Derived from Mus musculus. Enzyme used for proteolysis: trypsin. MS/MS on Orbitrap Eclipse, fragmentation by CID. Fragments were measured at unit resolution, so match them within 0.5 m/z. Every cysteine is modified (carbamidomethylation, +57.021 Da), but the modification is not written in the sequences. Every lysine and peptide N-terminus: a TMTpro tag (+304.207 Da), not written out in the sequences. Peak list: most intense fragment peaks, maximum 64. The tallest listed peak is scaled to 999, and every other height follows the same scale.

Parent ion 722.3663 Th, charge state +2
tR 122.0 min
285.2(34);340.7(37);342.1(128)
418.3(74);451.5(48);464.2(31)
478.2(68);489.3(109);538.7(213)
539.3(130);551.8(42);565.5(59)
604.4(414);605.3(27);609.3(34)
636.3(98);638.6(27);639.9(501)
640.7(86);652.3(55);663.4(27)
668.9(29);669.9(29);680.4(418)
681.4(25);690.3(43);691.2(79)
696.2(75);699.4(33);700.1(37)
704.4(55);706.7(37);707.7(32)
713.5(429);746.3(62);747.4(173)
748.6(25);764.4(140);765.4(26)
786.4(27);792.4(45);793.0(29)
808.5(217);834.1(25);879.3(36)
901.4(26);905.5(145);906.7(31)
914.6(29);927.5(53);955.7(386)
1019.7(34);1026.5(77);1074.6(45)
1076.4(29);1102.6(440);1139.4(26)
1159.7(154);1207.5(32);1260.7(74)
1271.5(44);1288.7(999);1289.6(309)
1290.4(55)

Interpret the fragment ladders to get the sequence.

The precursor has m/z 722.3663 and charge 2+, which gives a neutral mass of 1442.718 Da.

y-ion ladder, read starting at the C-terminus, from H2O plus a proton (19.018):
y2 285.2: +266.2 = maybe E + H; order not shown
y3 342.1: +56.9 = G
y4 489.3: +147.2 = F
y5 636.3: +147.0 = F
y6 764.4: +128.1 = Q
y7 879.3: +114.9 = D
y8 1026.5: +147.2 = F
What is left from the last y ion to MH+: 417.2 = L/I with the terminal +304.21

b ladder, starting at 1.007 for a proton, read from the N-terminus:
b1 418.3: +417.3 = L/I with the terminal +304.21
b2 565.5: +147.2 = F
b3 680.4: +114.9 = D
b4 808.5: +128.1 = Q
b5 955.7: +147.2 = F
b6 1102.6: +146.9 = F
b7 1159.7: +57.1 = G
b8 1288.7: +129.0 = E
Gap from the last b ion to MH+ - H2O: 137.0 = H

Peptide matched to the spectrum: LFDQFFGEH, computed mass 1442.716 Da. Note that the steps do not separate L from I.

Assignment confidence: very high, 99%
Assignments: 285.2 (y2), 342.1 (y3), 418.3 (b1), 489.3 (y4), 565.5 (b2), 636.3 (y5), 680.4 (b3), 681.4 (b3+i), 713.5 (precursor-H2O(2+)), 746.3 (y6-H2O), 747.4 (y6-NH3), 748.6 (y6-NH3+i), 764.4 (y6), 765.4 (y6+i), 808.5 (b4), 879.3 (y7), 927.5 (a5), 955.7 (b5), 1026.5 (y8), 1074.6 (a6), 1102.6 (b6), 1159.7 (b7), 1260.7 (a8), 1288.7 (b8), 1289.6 (b8+i)